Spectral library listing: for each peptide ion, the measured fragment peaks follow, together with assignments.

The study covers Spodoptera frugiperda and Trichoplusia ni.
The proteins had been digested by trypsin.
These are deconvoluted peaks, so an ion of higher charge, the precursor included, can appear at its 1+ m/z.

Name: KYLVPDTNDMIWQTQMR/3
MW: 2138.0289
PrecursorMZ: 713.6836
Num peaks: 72
120.08 28
129.10 23
132.08 15
143.12 16
159.09 176 imm. W
170.06 39
175.12 63 y1
183.15 23
213.09 27 int(PD)
272.17 79
277.15 15 int(YL)
289.13 18 y2-NH3
298.12 23
306.16 46 y2
314.14 18 int(PDT)
315.14 21 int(WQ)
331.12 16 int(DTN)
405.25 20 b3
407.69 18
408.18 23
428.18 15 int(PDTN)
434.22 59 y3
476.32 36 a4
487.26 37
496.24 18
501.21 22
504.32 253 b4
525.20 30
526.18 30
535.27 255 y4
542.34 17
543.20 192 int(PDTND)
560.23 17
598.25 20
624.30 17
642.28 23
645.32 37 y5-H2O
646.30 103 y5-NH3
656.24 15
657.22 20
663.33 361 y5
674.25 58 int(PDTNDM)
716.40 21 b6
723.37 40
759.34 15
770.30 21
773.37 27
787.33 40
814.36 30
831.39 38 y6-H2O
832.38 113 y6-NH3
849.40 999 y6
886.42 16
920.45 17
926.42 29
945.46 17 y7-NH3
962.49 261 y7
964.47 23
965.41 15
1028.51 20 b9-H2O
1029.49 17 b9-NH3
1034.47 20
1046.52 329 b9
1078.49 37
1093.53 66 y8
1148.51 16
1149.53 18
1160.54 41 b10-NH3
1177.56 283 b10
1208.56 34 y9
1262.66 15
1290.64 173 b11
How sure: firm, 99%

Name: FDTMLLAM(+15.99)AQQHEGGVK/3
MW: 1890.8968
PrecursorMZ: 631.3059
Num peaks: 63
120.08 717 imm. F
122.39 24
129.10 40 y1-H2O
130.09 57 y1-NH3
136.07 41
138.06 51
141.44 23
147.11 185 y1
156.92 29
157.10 65 int(GV)
157.13 39 int(LA-CO)
173.13 33
185.13 45 int(LA)
187.66 30
191.12 33
199.18 66
202.05 46
205.10 79 int(TM-CO)
211.14 43
212.10 47
217.10 136
217.14 55
219.08 44 int(AM(+15.99))
233.10 237 int(TM)
235.11 238 a2
263.10 522 b2
319.14 41
325.19 60
330.11 124
346.14 191 b3-H2O
346.18 116 int(TML)
360.22 173 y4
364.15 304 b3
401.18 59
477.24 74 y9++
489.27 74 y5
609.28 36
626.33 223 y6
668.36 40
737.36 76 y7-NH3
754.39 198 y7
823.43 63
865.43 45
873.46 75
882.44 177 y8
937.50 64
953.48 563 y9
986.58 43
1036.52 237 y10-CH4SO
1084.51 44
1100.52 467 y10
1107.55 475 y11-CH4SO
1171.55 999 y11
1220.62 48
1220.64 248 y12-CH4SO
1221.66 50
1239.62 39
1284.62 57
1284.64 510 y12
1333.73 141 y13-CH4SO
1397.73 549 y13
1528.77 123 y14
1709.78 122
How sure: firm, 99%